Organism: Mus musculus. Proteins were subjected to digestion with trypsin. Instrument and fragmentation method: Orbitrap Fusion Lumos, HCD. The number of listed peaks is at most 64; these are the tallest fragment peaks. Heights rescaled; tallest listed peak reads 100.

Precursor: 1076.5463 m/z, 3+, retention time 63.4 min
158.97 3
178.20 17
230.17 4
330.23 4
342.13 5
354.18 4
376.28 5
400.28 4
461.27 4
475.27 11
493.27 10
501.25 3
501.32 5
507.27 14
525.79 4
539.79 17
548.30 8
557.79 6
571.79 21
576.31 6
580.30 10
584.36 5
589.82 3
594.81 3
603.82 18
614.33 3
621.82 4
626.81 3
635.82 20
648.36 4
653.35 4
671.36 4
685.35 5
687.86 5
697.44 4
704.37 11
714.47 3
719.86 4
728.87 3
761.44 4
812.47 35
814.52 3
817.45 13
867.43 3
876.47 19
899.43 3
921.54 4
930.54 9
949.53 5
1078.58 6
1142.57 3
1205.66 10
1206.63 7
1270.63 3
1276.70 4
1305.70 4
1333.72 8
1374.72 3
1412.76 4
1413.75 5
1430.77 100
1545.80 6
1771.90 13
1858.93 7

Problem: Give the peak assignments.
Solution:
y5	475.27
y6	576.31
y7	704.37
y8	817.45
y9	930.54
y11	1205.66
y12	1276.70
y13	1333.72
y14	1430.77
y15	1545.80
y17	1771.90
y18	1858.93
b2	400.28
b3	501.32
b4	648.36
b5	761.44
b6	876.47
b7²⁺	507.27
b8	1142.57
b8²⁺	571.79
b9	1270.63
b9²⁺	635.82
b10²⁺	685.35
b11²⁺	728.87
b14²⁺	899.43
y14-H2O	1412.76
y14-NH3	1413.75
b4-CH4SO	584.36
b5-CH4SO	697.44
b6-CH4SO	812.47
b7-CH4SO	949.53
b8-CH4SO	1078.58
b9-CH4SO	1206.63
b9-H2O²⁺	626.81
b10-CH4SO	1305.70
b11-H2O²⁺	719.86
int. PED	342.13
int. PGAQ	354.18
int. PGAQF	501.25
int. PGAQFL	614.33
tag ion	230.17

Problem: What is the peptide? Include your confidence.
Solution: [+229.1629]-GLTM[+15.9949]LDHEQVSPEDPGAQFLIQTGSVGR (very strong)

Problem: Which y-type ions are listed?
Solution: y5, y6, y7, y8, y9, y11, y12, y13, y14, y15, y17 and y18.

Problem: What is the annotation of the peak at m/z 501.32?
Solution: The ion at m/z 501.32 is b3, corresponding to the first 3 residues (GLT), charge 1+.

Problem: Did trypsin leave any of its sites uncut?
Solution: Zero missed sites.

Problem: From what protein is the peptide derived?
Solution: SUMO-activating enzyme subunit 1 (Sae1, Q9R1T2), residues 66 to 93.